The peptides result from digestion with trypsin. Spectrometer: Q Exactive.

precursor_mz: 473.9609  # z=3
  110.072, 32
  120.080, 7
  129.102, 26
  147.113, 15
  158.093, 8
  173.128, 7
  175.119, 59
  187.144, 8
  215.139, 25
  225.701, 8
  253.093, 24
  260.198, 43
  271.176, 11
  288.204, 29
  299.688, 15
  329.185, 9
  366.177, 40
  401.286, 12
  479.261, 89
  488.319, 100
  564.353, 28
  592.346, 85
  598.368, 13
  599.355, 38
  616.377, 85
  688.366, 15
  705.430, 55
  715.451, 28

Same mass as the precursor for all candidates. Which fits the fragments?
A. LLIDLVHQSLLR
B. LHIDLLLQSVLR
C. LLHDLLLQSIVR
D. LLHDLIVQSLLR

Candidate D, LLHDLIVQSLLR.

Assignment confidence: near certain, 99%
Ion assignments: H immonium = 110.072 | y(1)-NH3+ = 158.093 | y(1)+ = 175.119 | HD internal = 253.093 | y(2)-NH3+ = 271.176 | y(2)+ = 288.204 | y(5)-H2O++ = 299.688 | QSL internal = 329.185 | LHD internal = 366.177 | y(3)+ = 401.286 | b(4)+ = 479.261 | y(4)+ = 488.319 | a(5)+ = 564.353 | b(5)+ = 592.346 | y(5)-H2O+ = 598.368 | y(5)-NH3+ = 599.355 | y(5)+ = 616.377 | b(6)+ = 705.430 | y(6)+ = 715.451